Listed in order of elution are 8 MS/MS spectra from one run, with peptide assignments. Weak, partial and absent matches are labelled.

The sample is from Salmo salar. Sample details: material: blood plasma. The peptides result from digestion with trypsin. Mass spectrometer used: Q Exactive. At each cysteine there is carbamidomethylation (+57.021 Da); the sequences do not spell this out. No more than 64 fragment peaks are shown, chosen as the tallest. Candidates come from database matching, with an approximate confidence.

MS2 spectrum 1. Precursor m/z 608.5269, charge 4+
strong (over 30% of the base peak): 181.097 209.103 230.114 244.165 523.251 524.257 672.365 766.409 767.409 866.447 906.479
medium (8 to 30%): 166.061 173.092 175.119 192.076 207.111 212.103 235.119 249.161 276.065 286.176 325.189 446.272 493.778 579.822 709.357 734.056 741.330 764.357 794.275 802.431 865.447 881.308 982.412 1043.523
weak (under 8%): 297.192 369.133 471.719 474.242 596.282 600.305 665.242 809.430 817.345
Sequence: AHCDFSTGHTCIHPHPESIAR with an M+1 precursor (probable)
Fragment ions: y_6 = 672.365, b_2 = 209.103, y_8 = 906.479, y_12^2+ = 709.357, y_4 = 446.272, y_1 = 175.119, y_19^3+ = 741.330, y_9 = 1043.523, y_7 = 809.430, b_3 = 369.133

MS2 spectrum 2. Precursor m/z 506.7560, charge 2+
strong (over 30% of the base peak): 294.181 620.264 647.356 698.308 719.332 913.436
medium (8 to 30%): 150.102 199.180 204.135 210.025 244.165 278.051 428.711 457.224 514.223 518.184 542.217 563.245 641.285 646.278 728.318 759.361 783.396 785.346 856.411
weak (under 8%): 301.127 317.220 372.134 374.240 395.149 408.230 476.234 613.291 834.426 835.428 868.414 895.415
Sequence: VGPLTNDFK, carrying a sodium ion in place of a proton (+21.982 Da) at an undetermined site (probable)
Fragment ions: b_7 = 719.332, y_2 = 294.181, y_8 = 913.436, y_6 = 759.361, y_8^2+ = 457.224, y_5 = 646.278, y_7 = 856.411, int PLTND[Cation:Na] = 563.245, y_7^2+ = 428.711

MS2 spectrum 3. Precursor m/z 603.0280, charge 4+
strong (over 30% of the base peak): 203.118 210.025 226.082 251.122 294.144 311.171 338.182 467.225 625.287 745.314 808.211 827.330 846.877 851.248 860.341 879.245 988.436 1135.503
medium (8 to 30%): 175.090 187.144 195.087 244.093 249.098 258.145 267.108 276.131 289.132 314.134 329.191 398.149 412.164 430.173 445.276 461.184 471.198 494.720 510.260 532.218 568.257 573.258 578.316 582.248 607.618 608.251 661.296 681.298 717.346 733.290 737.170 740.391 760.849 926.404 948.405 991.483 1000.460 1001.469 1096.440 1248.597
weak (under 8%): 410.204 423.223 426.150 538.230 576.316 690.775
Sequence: ENIACKGDSGGALFKDYDEYR with an M+1 precursor (secure)
Fragment ions: y_6 = 860.341, y_2 = 338.182, y_7 = 988.436, y_5 = 745.314, y_3 = 467.225, b_2-H2O = 226.082, y_8 = 1135.503, y_15^2+ = 846.877, b_2 = 244.093, y_7^2+ = 494.720, y_13^2+ = 760.849, y_4 = 582.248, y_12^2+ = 717.346, y_8^2+ = 568.257, int CKGD = 461.184, y_9 = 1248.597, y_16^3+ = 607.618, b_4-H2O = 410.204

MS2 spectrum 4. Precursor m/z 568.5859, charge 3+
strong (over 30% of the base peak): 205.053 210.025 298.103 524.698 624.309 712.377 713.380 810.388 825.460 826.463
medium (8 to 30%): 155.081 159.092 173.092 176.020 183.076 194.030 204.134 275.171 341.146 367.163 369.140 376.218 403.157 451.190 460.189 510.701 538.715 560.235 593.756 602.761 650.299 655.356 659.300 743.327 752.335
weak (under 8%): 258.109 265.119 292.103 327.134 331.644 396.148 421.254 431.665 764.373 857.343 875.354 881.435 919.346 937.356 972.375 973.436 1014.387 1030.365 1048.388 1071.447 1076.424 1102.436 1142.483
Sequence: EADAIAVDGGEVYTAGK, carrying a calcium ion in place of two protons (+37.947 Da) at an undetermined site (probable)
Fragment ions: b_3-H2O = 298.103, a_2 = 173.092, y_12^2+ = 602.761, y_2 = 204.134, b_2-H2O = 183.076, b_4-H2O = 369.140, y_12-H2O^2+ = 593.756, y_3 = 275.171, y_4 = 376.218, y_13^2+ = 659.300, y_13-H2O^2+ = 650.299, y_15^2+ = 752.335, y_15-H2O^2+ = 743.327, b_10-H2O = 919.346, b_11-H2O = 1048.388, y_9 = 881.435, int ADA = 258.109, b_10 = 937.356

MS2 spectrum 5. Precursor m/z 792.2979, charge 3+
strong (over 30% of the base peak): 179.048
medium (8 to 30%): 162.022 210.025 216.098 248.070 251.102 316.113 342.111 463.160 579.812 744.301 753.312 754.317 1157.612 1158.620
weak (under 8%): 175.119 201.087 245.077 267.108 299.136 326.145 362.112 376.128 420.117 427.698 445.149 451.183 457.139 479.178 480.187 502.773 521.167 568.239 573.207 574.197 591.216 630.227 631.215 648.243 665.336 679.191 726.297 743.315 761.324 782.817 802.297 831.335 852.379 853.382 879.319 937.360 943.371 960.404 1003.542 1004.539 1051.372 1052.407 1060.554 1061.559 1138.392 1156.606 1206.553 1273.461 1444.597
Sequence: SCNTQGLSGATCSGDTVAEDYC with a sodium ion in place of a proton (+21.982 Da); the site is not settled (probable)
Fragment ions: y_1 = 179.048, y_2 = 342.111, b_2 = 248.070, b_4 = 463.160, b_7-NH3 = 744.301, int NT = 216.098, y_10 = 1138.392, b_6-NH3 = 631.215, y_5 = 679.191, b_5-NH3 = 574.197, b_8-NH3 = 831.335, y_7 = 879.319, b_5-H2O = 573.207, b_5 = 591.216, int CNT = 376.128, y_9 = 1051.372, b_7-H2O = 743.315, b_6 = 648.243, b_6-H2O = 630.227, y_3 = 457.139, b_7 = 761.324, b_4-H2O = 445.149, int CSGD = 420.117, b_3 = 362.112

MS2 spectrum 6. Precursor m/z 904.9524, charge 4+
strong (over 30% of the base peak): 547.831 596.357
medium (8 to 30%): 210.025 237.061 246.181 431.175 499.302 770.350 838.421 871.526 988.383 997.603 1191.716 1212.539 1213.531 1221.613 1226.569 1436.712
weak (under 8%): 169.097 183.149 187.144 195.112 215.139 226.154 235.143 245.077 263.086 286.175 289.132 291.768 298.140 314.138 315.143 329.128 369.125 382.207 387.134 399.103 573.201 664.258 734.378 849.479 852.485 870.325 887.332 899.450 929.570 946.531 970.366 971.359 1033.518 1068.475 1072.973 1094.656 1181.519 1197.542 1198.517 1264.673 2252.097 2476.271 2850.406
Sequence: CKDGEWQTPLPACKPQGVPCDPPPKVENAIVK with an M+1 precursor (uncertain)
Fragment ions: y_11^2+ = 596.357, y_10^2+ = 547.831, y_9 = 997.603, y_11 = 1191.716, y_9^2+ = 499.302, b_8-NH3 = 988.383, y_2 = 246.181, y_10 = 1094.656, int PP = 195.112, b_10-NH3 = 1198.517, int PAC = 329.128, b_2 = 289.132, b_3-NH3 = 387.134, int WQ = 315.143, b_5-NH3 = 573.201, b_7-NH3 = 887.332, int PQGV = 382.207, b_10-H2O = 1197.542, int PA = 169.097, int KP = 226.154

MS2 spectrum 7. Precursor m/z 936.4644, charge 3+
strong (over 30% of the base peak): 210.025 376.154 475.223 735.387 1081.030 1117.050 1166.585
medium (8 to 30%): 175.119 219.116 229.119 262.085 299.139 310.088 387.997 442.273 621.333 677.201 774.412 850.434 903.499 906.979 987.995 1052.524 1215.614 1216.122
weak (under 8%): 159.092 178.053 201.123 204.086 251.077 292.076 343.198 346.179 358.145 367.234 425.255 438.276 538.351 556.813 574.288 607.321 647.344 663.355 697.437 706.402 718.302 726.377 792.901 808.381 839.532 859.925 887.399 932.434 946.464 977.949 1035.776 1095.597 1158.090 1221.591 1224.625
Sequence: DLM[Oxidation]VVAGEYNIDVEEGSEQRIPVAR with an M+2 precursor (secure)
Fragment ions: b_3 = 376.154, y_19^2+ = 1081.030, y_13^2+ = 735.387, b_4 = 475.223, y_17^2+ = 987.995, y_22^2+ 13C = 1216.122, y_4 = 442.273, y_11^2+ = 621.333, y_18^2+ = 1052.524, y_1 = 175.119, b_2 = 229.119, y_22^2+ = 1215.614, y_11-NH3 = 1224.625, a_2 = 201.123, b_11 = 1221.591, y_10-NH3 = 1095.597, int M[Oxidation]VV = 346.179, b_5 = 574.288, y_14^2+ = 792.901, y_10^2+ = 556.813, y_13-H2O^2+ = 726.377, b_3-H2O = 358.145, y_4-NH3 = 425.255

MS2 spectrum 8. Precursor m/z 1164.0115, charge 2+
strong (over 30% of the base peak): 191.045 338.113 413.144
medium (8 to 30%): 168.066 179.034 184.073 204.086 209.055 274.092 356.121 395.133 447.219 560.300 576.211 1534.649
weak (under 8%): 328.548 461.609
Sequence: EGFGYLSPDDTTEFWLGNEK with a sodium ion in place of a proton (+21.982 Da); the site is not settled (uncertain)
Fragment ions: b_4 = 413.144, b_2-H2O = 191.045, b_3-H2O = 338.113, b_4-H2O = 395.133, y_4 = 447.219, b_3 = 356.121, b_2 = 209.055, y_5 = 560.300, b_5 = 576.211, y_13-NH3 = 1534.649